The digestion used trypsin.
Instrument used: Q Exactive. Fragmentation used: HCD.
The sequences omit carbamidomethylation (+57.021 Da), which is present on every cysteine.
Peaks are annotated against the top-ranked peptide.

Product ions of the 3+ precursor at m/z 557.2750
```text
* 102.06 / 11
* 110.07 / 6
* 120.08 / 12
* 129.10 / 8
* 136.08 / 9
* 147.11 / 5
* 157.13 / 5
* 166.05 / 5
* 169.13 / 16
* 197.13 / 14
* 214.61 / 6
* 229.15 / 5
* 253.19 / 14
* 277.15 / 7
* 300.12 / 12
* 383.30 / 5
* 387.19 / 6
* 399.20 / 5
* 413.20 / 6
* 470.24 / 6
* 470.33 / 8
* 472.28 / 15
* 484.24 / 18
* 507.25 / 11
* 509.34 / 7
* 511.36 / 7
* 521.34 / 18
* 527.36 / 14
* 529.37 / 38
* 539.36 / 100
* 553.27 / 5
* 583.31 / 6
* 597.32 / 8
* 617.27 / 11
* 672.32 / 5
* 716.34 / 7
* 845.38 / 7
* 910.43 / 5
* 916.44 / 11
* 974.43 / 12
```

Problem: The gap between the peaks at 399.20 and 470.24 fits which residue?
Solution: The residue matching the gap of 71.04 is alanine (A), residue mass 71.04.

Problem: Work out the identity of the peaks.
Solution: 169.13 a2 | 197.13 b2 | 974.43 y8 | 617.27 y5 | 102.06 immonium E | 129.10 y1-H2O | 716.34 y6 | 845.38 y7 | 470.24 y4 | 583.31 b6 | 110.07 immonium H | 553.27 y5-CH4SO | 147.11 y1 | 399.20 y3 | 910.43 y8-CH4SO

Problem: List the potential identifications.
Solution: VPSDLAIEEVM(ox)AHDK
Estimated confidence: very strong

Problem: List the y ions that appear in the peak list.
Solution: y1, y3, y4, y5, y6, y7 and y8.

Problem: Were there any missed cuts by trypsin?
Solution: The peptide contains none.